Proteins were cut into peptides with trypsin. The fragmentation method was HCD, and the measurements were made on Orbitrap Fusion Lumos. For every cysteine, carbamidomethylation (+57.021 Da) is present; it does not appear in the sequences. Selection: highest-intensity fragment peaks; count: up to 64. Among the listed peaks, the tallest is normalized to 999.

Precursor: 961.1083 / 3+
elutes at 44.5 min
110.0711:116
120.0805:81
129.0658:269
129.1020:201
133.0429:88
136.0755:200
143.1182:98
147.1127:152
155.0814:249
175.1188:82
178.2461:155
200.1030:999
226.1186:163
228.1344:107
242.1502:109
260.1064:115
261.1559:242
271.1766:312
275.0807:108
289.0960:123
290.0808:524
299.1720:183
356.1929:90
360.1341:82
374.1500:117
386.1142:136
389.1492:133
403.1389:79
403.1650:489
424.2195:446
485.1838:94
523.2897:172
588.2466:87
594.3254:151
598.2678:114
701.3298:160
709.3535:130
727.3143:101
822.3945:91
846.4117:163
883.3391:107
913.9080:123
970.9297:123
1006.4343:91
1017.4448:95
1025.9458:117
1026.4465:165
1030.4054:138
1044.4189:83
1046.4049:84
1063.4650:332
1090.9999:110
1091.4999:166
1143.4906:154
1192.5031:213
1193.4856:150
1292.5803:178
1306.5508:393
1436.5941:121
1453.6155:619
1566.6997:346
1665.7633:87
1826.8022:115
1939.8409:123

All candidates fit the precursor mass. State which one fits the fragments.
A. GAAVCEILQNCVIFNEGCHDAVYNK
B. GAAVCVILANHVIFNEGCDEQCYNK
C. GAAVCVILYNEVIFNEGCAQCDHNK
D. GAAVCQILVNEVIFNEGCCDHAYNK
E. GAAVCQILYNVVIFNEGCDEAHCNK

(A)

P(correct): 0.99
Peak identities:
147.1127 y1
261.1559 y2
424.2195 y3
523.2897 y4
594.3254 y5
709.3535 y6
846.4117 y7
1006.4343 y8
1063.4650 y9
1192.5031 y10
1306.5508 y11
1453.6155 y12
727.3143 y12++
1566.6997 y13
1665.7633 y14
1939.8409 y16
1090.9999 y18++
129.0658 b2
200.1030 b3
299.1720 b4
588.2466 b6
701.3298 b7
129.1020 y1-H2O
1436.5941 y12-NH3
1025.9458 y17-NH3++
271.1766 a4
242.1502 internal LQ
260.1064 internal VC
275.0807 internal NC
290.0808 internal CE
356.1929 internal LQN
374.1500 internal NCV
389.1492 internal VCE
403.1389 internal QNC
403.1650 internal CEI
110.0711 imm. H
120.0805 imm. F
133.0429 imm. C(cam)
136.0755 imm. Y
1026.4465 y17-NH3++ iso1
1091.4999 y18++ iso1